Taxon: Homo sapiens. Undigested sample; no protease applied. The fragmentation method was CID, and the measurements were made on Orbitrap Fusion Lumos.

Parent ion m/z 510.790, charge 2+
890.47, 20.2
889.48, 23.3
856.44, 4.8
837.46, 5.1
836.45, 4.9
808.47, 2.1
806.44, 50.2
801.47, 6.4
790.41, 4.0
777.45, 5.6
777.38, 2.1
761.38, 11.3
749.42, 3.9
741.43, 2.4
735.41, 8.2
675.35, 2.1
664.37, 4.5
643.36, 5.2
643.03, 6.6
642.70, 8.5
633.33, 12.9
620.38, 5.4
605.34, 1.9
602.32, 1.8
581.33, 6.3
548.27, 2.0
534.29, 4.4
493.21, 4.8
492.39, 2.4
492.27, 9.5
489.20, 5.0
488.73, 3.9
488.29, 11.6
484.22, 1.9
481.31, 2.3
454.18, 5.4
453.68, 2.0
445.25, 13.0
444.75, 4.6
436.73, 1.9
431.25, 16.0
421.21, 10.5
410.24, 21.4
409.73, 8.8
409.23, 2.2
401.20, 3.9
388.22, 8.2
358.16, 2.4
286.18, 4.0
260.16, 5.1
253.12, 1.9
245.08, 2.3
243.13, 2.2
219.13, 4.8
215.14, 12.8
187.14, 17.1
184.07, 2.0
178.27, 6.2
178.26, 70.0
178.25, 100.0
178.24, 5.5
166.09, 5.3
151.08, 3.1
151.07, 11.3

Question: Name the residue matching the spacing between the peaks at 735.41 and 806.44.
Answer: Observed difference: 71.03. Matching residue: alanine (A). Residue mass: 71.04.

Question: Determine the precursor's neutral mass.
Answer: Result 1019.565 Da; calc: (m/z − 1.00728) × 2.

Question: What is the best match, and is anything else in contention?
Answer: TLADFKNVL
Match probability: 0.99
Alternative assignments: -

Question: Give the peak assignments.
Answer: 620.38 is y5; 735.41 is y6; 806.44 is y7; 215.14 is b2; 286.18 is b3; 401.20 is b4; 548.27 is b5; 790.41 is b7; 889.48 is b8; 445.25 is b8^2+; 436.73 is b8-NH3^2+; 187.14 is a2

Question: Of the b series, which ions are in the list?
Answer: b2, b3, b4, b5, b7 and b8.

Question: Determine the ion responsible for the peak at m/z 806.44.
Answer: That peak, m/z 806.44, is y7: the last 7 residues (ADFKNVL), charge 1+.